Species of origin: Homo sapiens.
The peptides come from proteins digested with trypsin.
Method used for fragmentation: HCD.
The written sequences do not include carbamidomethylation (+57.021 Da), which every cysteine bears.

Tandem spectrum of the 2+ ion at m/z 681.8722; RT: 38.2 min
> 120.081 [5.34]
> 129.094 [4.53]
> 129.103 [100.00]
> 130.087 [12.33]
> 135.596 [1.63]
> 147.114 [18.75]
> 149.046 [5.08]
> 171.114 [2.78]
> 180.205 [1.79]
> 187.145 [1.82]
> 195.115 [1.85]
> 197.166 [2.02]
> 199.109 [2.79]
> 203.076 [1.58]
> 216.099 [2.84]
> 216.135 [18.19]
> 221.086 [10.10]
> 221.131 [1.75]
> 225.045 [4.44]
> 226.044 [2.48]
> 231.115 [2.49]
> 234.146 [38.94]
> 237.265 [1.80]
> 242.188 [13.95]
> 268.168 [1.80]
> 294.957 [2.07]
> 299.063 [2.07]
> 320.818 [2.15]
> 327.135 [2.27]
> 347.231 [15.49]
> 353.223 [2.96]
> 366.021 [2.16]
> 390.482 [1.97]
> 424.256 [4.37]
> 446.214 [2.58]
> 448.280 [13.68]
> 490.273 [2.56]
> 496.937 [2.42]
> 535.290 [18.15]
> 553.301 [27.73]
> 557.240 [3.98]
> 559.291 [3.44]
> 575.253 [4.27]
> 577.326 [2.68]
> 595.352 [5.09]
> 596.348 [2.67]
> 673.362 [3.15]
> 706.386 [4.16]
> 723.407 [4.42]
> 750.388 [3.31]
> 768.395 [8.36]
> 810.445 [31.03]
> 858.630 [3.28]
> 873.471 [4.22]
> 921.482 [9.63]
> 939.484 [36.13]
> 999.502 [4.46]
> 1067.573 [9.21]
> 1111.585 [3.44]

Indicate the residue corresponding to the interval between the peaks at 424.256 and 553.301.
Taking the difference yields 129.045, in agreement with glutamate (E), residue mass 129.043.

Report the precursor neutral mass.
Subtract 1.00728 from the m/z and multiply the result by 2: 1361.730 Da.

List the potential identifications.
(pyro)-QALKESQFTLSK (99%)

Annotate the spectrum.
| m/z | ion |
|---|---|
| 129.103 | y1-H2O |
| 234.146 | y2 |
| 939.484 | y8 |
| 810.445 | y7 |
| 553.301 | b5 |
| 147.114 | y1 |
| 216.135 | y2-H2O |
| 535.290 | b5-H2O |
| 347.231 | y3 |
| 242.188 | LK internal |
| 448.280 | y4 |
| 130.087 | y1-NH3 |
| 921.482 | y8-H2O |
| 1067.573 | y9 |
| 768.395 | b7 |
| 120.081 | imm(F) |
| 595.352 | y5 |
| 723.407 | y6 |
| 424.256 | b4 |
| 706.386 | y6-NH3 |
| 1111.585 | b10-H2O |
| 750.388 | b7-H2O |
| 673.362 | parent-NH3²⁺ |
| 216.099 | SQ internal |
| 490.273 | QFTL internal |
| 268.168 | a3 |

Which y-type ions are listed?
y1, y2, y3, y4, y5, y6, y7, y8 and y9.

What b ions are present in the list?
b4, b5 and b7.